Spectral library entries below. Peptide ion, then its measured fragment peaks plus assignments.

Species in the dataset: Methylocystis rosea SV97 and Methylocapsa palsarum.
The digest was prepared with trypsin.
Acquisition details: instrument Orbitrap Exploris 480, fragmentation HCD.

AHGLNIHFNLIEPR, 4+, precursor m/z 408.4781
(158.0935 7%) <y1-NH3>,
(175.1201 28%) <y1>,
(181.1094 8%) <a2>,
(192.0790 8%),
(192.1057 6%) <y3-H2O++>,
(209.1052 31%) <b2>,
(246.1606 5%),
(272.1732 100%) <y2>,
(297.1642 10%),
(297.6675 12%),
(336.6854 5%),
(354.2037 5%),
(354.6854 7%),
(359.2419 15%),
(366.1827 6%),
(372.2032 19%) <b7++>,
(376.5461 6%),
(383.2058 19%) <y3-H2O>,
(401.2175 39%) <y3>,
(411.1805 9%),
(445.7372 26%) <b8++>,
(457.6641 5%),
(467.7429 8%),
(470.2770 8%),
(485.2437 12%),
(487.3006 14%),
(488.7623 8%),
(493.7576 6%) <b9-H2O++>,
(502.7608 87%) <b9++>,
(514.3030 11%) <y4>,
(524.2693 7%),
(545.2985 7%),
(545.8004 12%),
(559.3007 21%) <b10++>,
(606.3315 9%),
(622.3183 7%),
(644.4461 6%),
(796.4168 10%)
Est. probability: 0.99

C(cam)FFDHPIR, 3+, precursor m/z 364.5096
(120.0817 84%) <imm(F)>,
(136.0762 23%),
(143.0978 22%),
(166.8073 21%),
(175.1199 45%) <y1>,
(185.3659 25%),
(193.1338 39%) <y3++>,
(210.0277 26%),
(225.0993 22%),
(238.1573 32%),
(250.7518 21%),
(261.6621 41%) <y4++>,
(263.0862 23%),
(266.1517 82%),
(280.1129 25%) <a2>,
(288.2054 39%) <y2>,
(356.2334 39%),
(384.2139 22%),
(385.2593 100%) <y3>,
(392.7096 32%) <y6++>,
(466.2479 37%) <y7++>,
(522.3158 27%) <y4>,
(677.3083 23%)
Est. probability: 0.99

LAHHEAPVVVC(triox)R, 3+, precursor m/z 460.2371
(157.1342 6%) <a2>,
(169.1344 14%) <int(PV-CO)>,
(175.1200 100%) <y1>,
(183.1506 2%),
(185.1296 3%) <b2>,
(193.0983 2%),
(197.1293 12%) <int(PV)>,
(209.1049 3%) <int(AH)>,
(233.1303 4%),
(244.1415 2%),
(261.1248 2%),
(262.6304 3%) <y4++>,
(267.1125 2%) <int(HE)>,
(273.6270 3%),
(275.1268 4%) <int(HH)>,
(280.6533 6%),
(286.1558 4%),
(294.6512 10%) <b5++>,
(296.1974 8%) <int(PVV)>,
(312.6488 4%),
(316.1716 10%),
(319.7041 2%),
(320.1341 4%),
(322.1512 3%),
(322.1936 4%),
(326.1151 69%) <y2>,
(328.1111 3%),
(330.1688 23%) <b6++>,
(338.1494 2%) <int(HEA)>,
(343.2133 3%),
(344.1717 4%),
(360.6903 11%) <y6++>,
(364.6989 3%),
(378.6952 30%) <b7++>,
(394.7030 4%),
(395.2673 8%) <int(PVVV)>,
(403.7083 35%),
(414.2318 9%),
(425.1832 36%) <y3>,
(427.1834 3%),
(428.2295 7%) <b8++>,
(431.2571 5%),
(442.2772 3%),
(443.2454 3%),
(475.2096 10%) <int(AHHE)>,
(488.2801 4%),
(524.2526 21%) <y4>,
(541.3514 2%),
(546.2306 3%),
(546.2888 6%),
(571.3190 2%),
(574.2400 3%),
(588.2907 14%) <b5>,
(623.3201 6%) <y5>,
(631.3320 5%) <a6>,
(659.1907 3%),
(659.3299 45%) <b6>,
(671.3062 2%),
(709.3566 10%),
(720.3740 12%) <y6>,
(784.3078 3%),
(806.4086 11%),
(855.4634 10%),
(954.5134 3%) <b9>
Est. probability: 0.90

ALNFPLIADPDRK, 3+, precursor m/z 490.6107
(157.1344 100%) <a2>,
(157.1510 3%),
(169.0984 4%),
(175.1208 4%),
(183.1501 46%) <int(PL-CO)>,
(185.1294 24%) <b2>,
(187.1095 3%),
(199.1827 4%),
(211.1453 35%) <int(PL)>,
(217.0992 6%),
(217.1354 5%) <int(FP-CO)>,
(228.1353 10%) <int(LN)>,
(234.1250 48%) <int(NF-CO)>,
(244.1678 12%),
(245.1291 5%) <int(FP)>,
(258.1519 12%) <y4++>,
(262.1206 11%) <int(NF)>,
(299.1733 13%) <b3>,
(303.2159 10%) <y2>,
(324.2305 10%) <int(PLI)>,
(330.1839 3%),
(340.1911 4%),
(342.1475 3%),
(342.1977 3%),
(358.2164 4%) <int(FPL)>,
(359.1720 8%) <int(NFP)>,
(369.1814 4%),
(385.2592 3%),
(387.1989 7%),
(395.2653 3%) <int(PLIA)>,
(407.7270 5%) <y7++>,
(418.2445 3%) <y3>,
(440.2191 5%),
(441.7578 20%),
(446.2423 4%) <b4>,
(455.2329 5%),
(464.2703 7%) <y8++>,
(472.2578 3%) <int(LNFP)>,
(510.2947 11%) <int(PLIAD)>,
(512.7957 76%) <y9++>,
(512.8927 3%),
(515.2963 64%) <y4>,
(517.3077 3%),
(527.2794 3%),
(568.3170 3%),
(585.3474 3%),
(586.3328 18%) <y10++>,
(591.3241 3%),
(630.3221 18%) <y5>,
(634.8411 4%) <y11-NH3++>,
(640.3587 3%),
(641.4050 7%),
(643.3552 9%) <y11++>,
(656.3818 3%) <b6>,
(657.3741 4%),
(701.3616 45%) <y6>,
(714.4160 7%),
(770.4437 22%),
(785.4594 8%),
(814.4466 37%) <y7>,
(882.5073 12%),
(883.5288 15%),
(927.5338 17%) <y8>,
(1024.5845 40%) <y9>
Est. probability: 0.99

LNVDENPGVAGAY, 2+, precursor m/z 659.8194
(147.0453 4%),
(155.0828 10%) <int(PG)>,
(159.0929 6%),
(165.0553 27%),
(173.1293 4%),
(182.0820 100%) <y1>,
(183.1149 4%),
(183.1506 4%),
(186.1239 4%),
(200.1041 16%) <int(AGA)>,
(201.1249 14%),
(213.0889 4%),
(215.1411 4%),
(226.1584 5%),
(228.1351 38%) <b2>,
(229.1189 5%),
(249.1246 5%),
(253.1214 25%) <y2>,
(254.1521 9%) <int(PGV)>,
(299.1737 5%) <int(VAGA)>,
(310.1424 8%) <y3>,
(320.1634 8%),
(325.1898 9%) <int(PGVA)>,
(327.2061 6%) <b3>,
(345.1479 11%),
(359.1219 6%) <int(DEN)>,
(368.1925 5%) <int(NPGV)>,
(381.1805 10%) <y4>,
(382.2121 8%) <int(PGVAG)>,
(420.1992 20%),
(433.2455 4%),
(442.2307 4%) <b4>,
(453.2488 7%) <int(PGVAGA)>,
(455.7354 4%),
(458.1827 5%),
(469.7369 18%),
(481.2785 5%),
(505.2544 7%),
(530.2665 6%),
(547.2896 6%),
(571.2786 7%) <b5>,
(634.3239 33%) <y7>,
(642.3577 7%),
(643.3444 4%),
(664.3472 7%),
(668.2802 6%) <b6-NH3>,
(685.3165 17%) <b6>,
(743.4444 4%),
(822.3702 11%) <b8-NH3>,
(839.3927 32%) <b8>,
(893.4397 5%),
(906.4858 5%),
(921.4391 7%) <b9-NH3>,
(938.4678 15%) <b9>,
(939.4550 4%),
(945.5507 8%),
(946.5129 5%),
(955.5297 7%),
(973.5432 21%),
(1009.4870 4%) <b10>,
(1066.5250 6%) <b11>,
(1075.5629 4%),
(1118.5911 4%),
(1136.5938 13%)
Est. probability: 0.99